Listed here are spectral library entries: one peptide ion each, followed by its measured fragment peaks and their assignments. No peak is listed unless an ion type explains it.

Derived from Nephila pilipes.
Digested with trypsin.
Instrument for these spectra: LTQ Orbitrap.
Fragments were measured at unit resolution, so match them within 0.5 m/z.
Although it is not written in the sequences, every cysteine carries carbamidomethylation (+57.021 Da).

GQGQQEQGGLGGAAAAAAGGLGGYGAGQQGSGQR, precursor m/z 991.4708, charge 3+
mass=360.4 | y=29 | annotation=y3
mass=447.4 | y=15 | annotation=y4
mass=486.4 | y=16 | annotation=y5-H2O
mass=504.3 | y=44 | annotation=y5
mass=615.4 | y=20 | annotation=y6-NH3
mass=632.4 | y=57 | annotation=y6
mass=697.1 | y=14 | annotation=y15^2
mass=725.4 | y=21 | annotation=y16^2
mass=756.4 | y=10 | annotation=b7
mass=760.8 | y=50 | annotation=y17^2
mass=762.4 | y=26 | annotation=b18^2
mass=796.3 | y=44 | annotation=y18^2
mass=810.4 | y=21 | annotation=b20-H2O^2
mass=817.3 | y=85 | annotation=y8
mass=819.5 | y=49 | annotation=b20^2
mass=832.4 | y=11 | annotation=y19^2
mass=870.3 | y=19 | annotation=b9
mass=888.7 | y=50 | annotation=y9
mass=903.2 | y=11 | annotation=y21^2
mass=904.4 | y=33 | annotation=b22^2
mass=924.1 | y=17 | annotation=b23-H2O^2
mass=927.5 | y=18 | annotation=y10-H2O
mass=932.7 | y=33 | annotation=b23^2
mass=938.3 | y=13 | annotation=y22^2
mass=945.5 | y=61 | annotation=y10
mass=955.3 | y=8 | annotation=a10
mass=965.5 | y=17 | annotation=b10-H2O
mass=1014.5 | y=30 | annotation=b24^2
mass=1034.1 | y=11 | annotation=b25-H2O^2
mass=1040.7 | y=8 | annotation=b11
mass=1043.0 | y=46 | annotation=b25^2
mass=1069.6 | y=10 | annotation=b26-H2O^2 or a12
mass=1078.4 | y=33 | annotation=b26^2
mass=1107.1 | y=12 | annotation=b27^2
mass=1108.4 | y=23 | annotation=y11
mass=1162.3 | y=13 | annotation=b28-H2O^2
mass=1165.5 | y=37 | annotation=y12
mass=1168.5 | y=18 | annotation=b13
mass=1171.0 | y=52 | annotation=b28^2
mass=1173.5 | y=16 | annotation=y28^2
mass=1204.7 | y=13 | annotation=y13-H2O
mass=1222.6 | y=34 | annotation=y13
mass=1235.2 | y=78 | annotation=b29^2
mass=1263.6 | y=100 | annotation=b30^2
mass=1298.1 | y=21 | annotation=b31-H2O^2
mass=1301.8 | y=10 | annotation=y30^2
mass=1306.8 | y=32 | annotation=b31^2
mass=1310.6 | y=25 | annotation=b15
mass=1335.7 | y=23 | annotation=y14 or b32^2
mass=1381.5 | y=42 | annotation=b16
mass=1382.5 | y=9 | annotation=b16 13C
mass=1390.6 | y=21 | annotation=b33-H2O^2
mass=1449.7 | y=13 | annotation=y16
mass=1452.5 | y=27 | annotation=b17
ID confidence: very strong, 99%

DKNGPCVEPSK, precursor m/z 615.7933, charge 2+
mass=226.1 | y=20 | annotation=b2-H2O
mass=234.3 | y=2 | annotation=y2
mass=244.2 | y=9 | annotation=b2
mass=331.3 | y=33 | annotation=y3
mass=341.3 | y=10 | annotation=b3-NH3
mass=358.2 | y=12 | annotation=b3
mass=442.3 | y=14 | annotation=y4-H2O
mass=460.4 | y=11 | annotation=y4
mass=558.4 | y=68 | annotation=y10^2
mass=606.8 | y=67 | annotation=p-H2O^2
mass=672.4 | y=3 | annotation=b6
mass=771.5 | y=14 | annotation=b7
mass=816.3 | y=30 | annotation=y7
mass=873.4 | y=55 | annotation=y8
mass=874.4 | y=3 | annotation=y8 13C
mass=882.4 | y=6 | annotation=b8-H2O
mass=883.5 | y=17 | annotation=b8-NH3
mass=900.4 | y=52 | annotation=b8
mass=987.3 | y=100 | annotation=y9
mass=997.4 | y=2 | annotation=b9
mass=1084.4 | y=9 | annotation=b10
ID confidence: very strong, 99%

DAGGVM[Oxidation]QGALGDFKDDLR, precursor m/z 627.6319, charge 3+
mass=288.2 | y=21 | annotation=y2
mass=301.2 | y=5 | annotation=b4
mass=372.2 | y=3 | annotation=a5
mass=382.2 | y=3 | annotation=b5-H2O
mass=400.2 | y=9 | annotation=b5
mass=527.7 | y=2 | annotation=y14^3
mass=539.8 | y=5 | annotation=y9^2
mass=547.2 | y=7 | annotation=b6
mass=565.9 | y=100 | annotation=y16^3
mass=589.6 | y=7 | annotation=y17^3
mass=603.9 | y=13 | annotation=y11^2
mass=668.2 | y=14 | annotation=y12^2
mass=673.5 | y=2 | annotation=b14-H2O^2
mass=791.2 | y=19 | annotation=y14^2
mass=797.6 | y=31 | annotation=b16^2
mass=848.2 | y=78 | annotation=y16^2
mass=965.5 | y=8 | annotation=y8
mass=1481.6 | y=98 | annotation=y13
mass=1637.6 | y=29 | annotation=y15
ID confidence: very strong, 99%

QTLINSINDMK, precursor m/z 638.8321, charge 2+
mass=230.1 | y=2 | annotation=b2
mass=278.3 | y=4 | annotation=y2
mass=439.2 | y=5 | annotation=b4-NH3
mass=456.3 | y=1 | annotation=b4
mass=507.2 | y=10 | annotation=y4
mass=553.1 | y=5 | annotation=b5-NH3
mass=620.2 | y=4 | annotation=y5
mass=629.9 | y=100 | annotation=p-H2O^2
mass=707.3 | y=9 | annotation=y6
mass=770.4 | y=2 | annotation=b7
mass=804.4 | y=5 | annotation=y7-NH3
mass=821.3 | y=23 | annotation=y7
mass=822.4 | y=1 | annotation=y7 13C
mass=934.5 | y=9 | annotation=y8
mass=981.4 | y=3 | annotation=b9-H2O
mass=1047.4 | y=6 | annotation=y9
ID confidence: very strong, 99%

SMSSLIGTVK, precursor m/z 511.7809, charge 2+
mass=191.1 | y=10 | annotation=a2
mass=219.1 | y=15 | annotation=b2
mass=330.2 | y=2 | annotation=y3-NH3
mass=347.3 | y=5 | annotation=y3
mass=393.9 | y=3 | annotation=y8-H2O^2
mass=402.7 | y=2 | annotation=y8^2
mass=404.3 | y=18 | annotation=y4
mass=405.3 | y=1 | annotation=y4 13C
mass=488.2 | y=11 | annotation=b5-H2O
mass=502.9 | y=100 | annotation=p-H2O^2
mass=601.1 | y=5 | annotation=b6-H2O
mass=619.1 | y=12 | annotation=b6
mass=630.6 | y=6 | annotation=y6
mass=658.2 | y=3 | annotation=b7-H2O
mass=676.2 | y=3 | annotation=b7
mass=717.5 | y=10 | annotation=y7
mass=759.2 | y=2 | annotation=b8-H2O
mass=786.4 | y=3 | annotation=y8-H2O
mass=804.4 | y=73 | annotation=y8
mass=805.5 | y=3 | annotation=y8 13C
ID confidence: very strong, 99%